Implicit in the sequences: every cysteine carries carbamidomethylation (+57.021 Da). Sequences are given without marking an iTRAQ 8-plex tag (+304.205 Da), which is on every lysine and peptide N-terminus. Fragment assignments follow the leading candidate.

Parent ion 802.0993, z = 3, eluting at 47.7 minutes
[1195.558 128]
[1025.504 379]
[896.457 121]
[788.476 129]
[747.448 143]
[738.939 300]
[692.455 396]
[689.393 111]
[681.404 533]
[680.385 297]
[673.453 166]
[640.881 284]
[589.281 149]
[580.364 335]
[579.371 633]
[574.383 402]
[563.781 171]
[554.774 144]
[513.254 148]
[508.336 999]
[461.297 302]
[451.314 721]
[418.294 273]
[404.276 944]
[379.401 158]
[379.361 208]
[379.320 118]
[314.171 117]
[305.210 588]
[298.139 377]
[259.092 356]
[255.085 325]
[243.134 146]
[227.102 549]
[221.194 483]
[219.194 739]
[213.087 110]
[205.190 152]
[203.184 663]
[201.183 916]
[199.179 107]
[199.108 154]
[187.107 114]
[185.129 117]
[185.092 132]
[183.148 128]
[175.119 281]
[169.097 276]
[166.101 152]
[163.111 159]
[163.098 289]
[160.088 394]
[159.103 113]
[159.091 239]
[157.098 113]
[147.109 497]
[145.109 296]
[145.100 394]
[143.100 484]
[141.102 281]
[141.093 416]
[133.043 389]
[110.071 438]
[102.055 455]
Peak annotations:
* 451.314 = y1
* 508.336 = y2
* 579.371 = y3
* 692.455 = y4
* 404.276 = b1
* 680.385 = b3
* 896.457 = b5
* 1025.504 = b6
* 102.055 = immonium E
* 133.043 = immonium C(cam)
* 305.210 = tag ion
Matches:
1. VFESEETCLEAILAGK	near certain
Chemical formula: C92[13C]14H174N24[15N]2O34S; Calculated monoisotopic mass: 2403.2817 Da; Error: -2.3 ppm; Matched intensity: 29%; Bond coverage: 8 of 15; Source protein: Dihydroxy-acid dehydratase (ilvD, B0JJP7); Protein's organism: Microcystis aeruginosa; Measured neutral mass: 2403.276 Da

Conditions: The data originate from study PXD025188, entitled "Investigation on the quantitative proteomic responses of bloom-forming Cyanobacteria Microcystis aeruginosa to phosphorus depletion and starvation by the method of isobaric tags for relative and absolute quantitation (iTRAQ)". Sample species: Microcystis aeruginosa. Sample conditions: strain: FACHB-905; material: cells; medium: BG-11 with varied phosphorus; time: 7 days; mixed conditions: phosphorus 5.4 mg/L (2 replicates), 0.054 mg/L (3 replicates), 0 mg/L (3 replicates); fraction: SCX fraction 9. Cleaved with trypsin. Peptides were fragmented with HCD and the spectra were recorded on Q Exactive HF.